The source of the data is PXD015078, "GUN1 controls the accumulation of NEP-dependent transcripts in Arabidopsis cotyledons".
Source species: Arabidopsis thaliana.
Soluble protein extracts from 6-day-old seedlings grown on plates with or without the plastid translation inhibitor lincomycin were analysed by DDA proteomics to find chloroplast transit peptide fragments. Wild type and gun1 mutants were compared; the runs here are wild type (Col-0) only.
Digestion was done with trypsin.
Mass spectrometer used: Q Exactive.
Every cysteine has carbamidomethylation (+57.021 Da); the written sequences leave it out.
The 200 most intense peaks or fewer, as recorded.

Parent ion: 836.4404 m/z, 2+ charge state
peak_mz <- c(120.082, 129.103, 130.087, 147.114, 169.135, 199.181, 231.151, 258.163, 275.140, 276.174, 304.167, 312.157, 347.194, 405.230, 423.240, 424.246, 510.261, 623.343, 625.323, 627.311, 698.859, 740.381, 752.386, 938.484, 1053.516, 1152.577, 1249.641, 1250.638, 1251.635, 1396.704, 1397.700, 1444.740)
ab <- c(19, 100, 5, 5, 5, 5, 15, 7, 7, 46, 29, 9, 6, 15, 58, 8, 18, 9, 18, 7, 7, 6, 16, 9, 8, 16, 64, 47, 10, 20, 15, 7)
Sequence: FKFPVDSVELYAEK
Estimated confidence: 0.99
Modifications: none | Calculated mass: 1670.8556 Da | Matched intensity: 87% | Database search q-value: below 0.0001 | Order not shown by the fragments: F1-K2, S7-V8
Fragment ions: 120.082 = F immonium, 129.103 = y1-H2O, 130.087 = y1-NH3, 147.114 = y1, 258.163 = b2-H2O, 276.174 = b2, 312.157 = internal PVD, 347.194 = y3, 405.230 = b3-H2O, 423.240 = b3, 424.246 = b3 13C, 510.261 = y4, 623.343 = y5, 625.323 = y11++, 698.859 = b12++, 752.386 = y6, 938.484 = y8, 1053.516 = y9, 1152.577 = y10, 1249.641 = y11, 1250.638 = y11 13C, 1251.635 = y11 13C2, 1396.704 = b12, 1397.700 = b12 13C